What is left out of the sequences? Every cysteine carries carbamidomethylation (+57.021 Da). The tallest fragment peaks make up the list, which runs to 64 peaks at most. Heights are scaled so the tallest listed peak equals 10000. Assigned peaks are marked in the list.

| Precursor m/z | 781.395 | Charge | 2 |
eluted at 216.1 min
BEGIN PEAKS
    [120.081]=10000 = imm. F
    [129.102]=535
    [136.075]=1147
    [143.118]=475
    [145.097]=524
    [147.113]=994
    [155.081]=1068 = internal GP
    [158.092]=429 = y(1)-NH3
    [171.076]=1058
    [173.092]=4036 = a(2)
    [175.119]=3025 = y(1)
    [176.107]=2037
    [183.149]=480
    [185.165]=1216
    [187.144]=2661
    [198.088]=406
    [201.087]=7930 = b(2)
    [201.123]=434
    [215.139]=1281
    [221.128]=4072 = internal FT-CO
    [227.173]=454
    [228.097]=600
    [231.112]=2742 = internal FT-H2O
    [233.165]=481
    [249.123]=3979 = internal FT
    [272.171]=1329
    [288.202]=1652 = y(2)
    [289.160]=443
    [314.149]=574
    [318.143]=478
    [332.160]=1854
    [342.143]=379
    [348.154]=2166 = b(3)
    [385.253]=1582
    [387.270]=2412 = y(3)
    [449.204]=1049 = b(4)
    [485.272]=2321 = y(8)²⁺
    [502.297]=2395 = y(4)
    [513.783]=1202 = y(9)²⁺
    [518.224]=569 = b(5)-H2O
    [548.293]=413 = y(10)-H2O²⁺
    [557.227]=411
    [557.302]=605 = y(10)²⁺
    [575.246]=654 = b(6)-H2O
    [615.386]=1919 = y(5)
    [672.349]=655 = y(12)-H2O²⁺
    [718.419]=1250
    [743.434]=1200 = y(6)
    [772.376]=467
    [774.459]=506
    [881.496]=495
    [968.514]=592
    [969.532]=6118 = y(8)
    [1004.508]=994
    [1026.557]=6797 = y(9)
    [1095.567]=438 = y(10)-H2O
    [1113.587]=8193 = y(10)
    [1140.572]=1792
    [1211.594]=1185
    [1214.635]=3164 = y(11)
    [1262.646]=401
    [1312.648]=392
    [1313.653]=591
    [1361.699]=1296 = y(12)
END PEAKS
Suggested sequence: AEFTSGPEQLDVLR
Confidence in the match: 0.99
Modifications: none
Theoretical neutral mass: 1560.7784 Da
Bonds covered: 11 of 13
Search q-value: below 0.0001
Source protein: Uncharacterized protein (TRIADDRAFT_63428, B3SAR2)
Measured neutral mass: 1560.775 Da
Stretches of unproven order: A1-E2, P7-E8

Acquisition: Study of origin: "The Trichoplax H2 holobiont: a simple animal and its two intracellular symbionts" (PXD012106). Species sampled: Trichoplax sp. H2. Experimental condition: material: whole animals. Peptides were produced with trypsin as the protease. Mass spectrometer: Q Exactive. Fragmentation method: HCD.